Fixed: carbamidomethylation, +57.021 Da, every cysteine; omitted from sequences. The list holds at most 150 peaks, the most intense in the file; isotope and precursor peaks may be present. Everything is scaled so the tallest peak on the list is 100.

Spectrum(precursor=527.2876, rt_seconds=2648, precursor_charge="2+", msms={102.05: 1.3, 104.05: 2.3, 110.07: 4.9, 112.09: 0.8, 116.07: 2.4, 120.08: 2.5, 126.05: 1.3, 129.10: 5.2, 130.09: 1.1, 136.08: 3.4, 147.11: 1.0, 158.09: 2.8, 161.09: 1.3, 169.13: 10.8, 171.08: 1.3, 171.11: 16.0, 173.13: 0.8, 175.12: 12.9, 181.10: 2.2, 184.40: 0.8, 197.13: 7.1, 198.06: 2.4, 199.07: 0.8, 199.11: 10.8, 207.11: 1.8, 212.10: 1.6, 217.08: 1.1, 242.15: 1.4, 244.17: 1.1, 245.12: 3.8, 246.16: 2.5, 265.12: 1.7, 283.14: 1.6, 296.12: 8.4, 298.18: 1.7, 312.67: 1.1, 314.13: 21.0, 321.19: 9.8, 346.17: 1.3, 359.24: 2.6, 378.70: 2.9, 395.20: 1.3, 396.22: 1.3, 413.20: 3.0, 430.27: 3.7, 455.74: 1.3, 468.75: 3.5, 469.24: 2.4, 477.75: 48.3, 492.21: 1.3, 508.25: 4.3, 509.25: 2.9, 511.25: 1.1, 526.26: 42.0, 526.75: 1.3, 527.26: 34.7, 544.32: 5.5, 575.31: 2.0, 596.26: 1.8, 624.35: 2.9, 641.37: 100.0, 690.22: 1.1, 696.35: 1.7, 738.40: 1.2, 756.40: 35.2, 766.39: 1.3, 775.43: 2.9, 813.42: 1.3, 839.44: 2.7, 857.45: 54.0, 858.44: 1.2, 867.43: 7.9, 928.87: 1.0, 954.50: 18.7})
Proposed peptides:
* VPTDPNALAR (prob. 99%)
Modified residues: none
Elemental formula: C45H76N14O15
Precursor mass error: -0.8 ppm
Bonds covered: 9 of 9
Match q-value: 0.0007
Observed mass: 1052.561 Da
Order not shown by the fragments: none
Annotated peaks:
- imm R-NH3, 112.09
- y1-NH3, 158.09
- a2, 169.13
- internal-PT-CO, 171.11
- y1, 175.12
- internal-PT-H2O, 181.10
- b2, 197.13
- internal-TD-H2O, 199.07
- internal-PT, 199.11
- internal-PN, 212.10
- internal-TD, 217.08
- y2, 246.16
- internal-PNA, 283.14
- internal-PTD-H2O, 296.12
- b3, 298.18
- y6-NH3++, 312.67
- internal-PTD, 314.13
- y6++, 321.19
- y3, 359.24
- y7++, 378.70
- b4-H2O, 395.20
- internal-PNAL, 396.22
- b4, 413.20
- y4, 430.27
- y9-H2O++, 468.75
- y9-NH3++, 469.24
- y9++, 477.75
- y5, 544.32
- internal-PTDPNA, 596.26
- y6-NH3, 624.35
- y6, 641.37
- y7, 756.40
- y8-H2O, 839.44
- y8, 857.45
- y8 isotope, 858.44
- y9, 954.50

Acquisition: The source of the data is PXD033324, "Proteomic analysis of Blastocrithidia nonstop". Conditions of this sample: organism: Blastocrithidia nonstop; strain: p57; material: cells; extract: tryptic peptides (FASP). Protein cleavage by trypsin. Peptides were fragmented with HCD and the spectra were recorded on LTQ Orbitrap Elite.